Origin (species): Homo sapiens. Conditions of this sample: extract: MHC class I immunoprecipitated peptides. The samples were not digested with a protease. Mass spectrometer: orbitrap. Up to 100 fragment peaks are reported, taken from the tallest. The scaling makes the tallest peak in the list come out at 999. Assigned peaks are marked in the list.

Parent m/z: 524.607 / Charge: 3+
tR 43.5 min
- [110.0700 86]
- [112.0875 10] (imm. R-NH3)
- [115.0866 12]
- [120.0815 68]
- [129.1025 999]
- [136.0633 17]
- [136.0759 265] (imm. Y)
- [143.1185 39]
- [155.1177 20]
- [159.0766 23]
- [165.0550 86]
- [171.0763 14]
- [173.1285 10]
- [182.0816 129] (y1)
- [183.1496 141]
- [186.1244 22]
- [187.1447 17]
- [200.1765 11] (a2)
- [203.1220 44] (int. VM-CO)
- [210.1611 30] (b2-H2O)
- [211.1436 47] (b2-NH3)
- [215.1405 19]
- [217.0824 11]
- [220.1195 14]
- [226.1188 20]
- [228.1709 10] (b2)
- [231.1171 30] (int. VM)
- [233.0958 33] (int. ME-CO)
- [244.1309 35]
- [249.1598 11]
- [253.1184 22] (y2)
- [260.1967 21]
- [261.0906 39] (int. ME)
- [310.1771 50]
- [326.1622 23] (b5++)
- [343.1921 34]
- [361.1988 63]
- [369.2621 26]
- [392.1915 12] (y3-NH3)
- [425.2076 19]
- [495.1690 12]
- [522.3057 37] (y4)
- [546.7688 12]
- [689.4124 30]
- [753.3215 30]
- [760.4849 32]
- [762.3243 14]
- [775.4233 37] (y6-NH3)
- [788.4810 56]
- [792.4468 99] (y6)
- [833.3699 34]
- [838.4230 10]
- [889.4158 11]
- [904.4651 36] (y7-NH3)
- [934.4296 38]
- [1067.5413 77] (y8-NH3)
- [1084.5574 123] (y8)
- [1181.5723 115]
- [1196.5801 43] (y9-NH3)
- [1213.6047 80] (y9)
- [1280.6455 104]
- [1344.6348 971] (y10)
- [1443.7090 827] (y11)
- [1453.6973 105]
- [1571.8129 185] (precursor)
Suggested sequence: KVMEYENRIRAY (near certain)
Modified residues: none
Calculated mass: 1570.7926 Da
Explained intensity: 56%
Cleavages seen: 9 of 11
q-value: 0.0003
Protein: Calcium uptake protein 1, mitochondrial (MICU1, Q9BPX6)
Protein positions: 110-121
Neutral mass: 1570.799 Da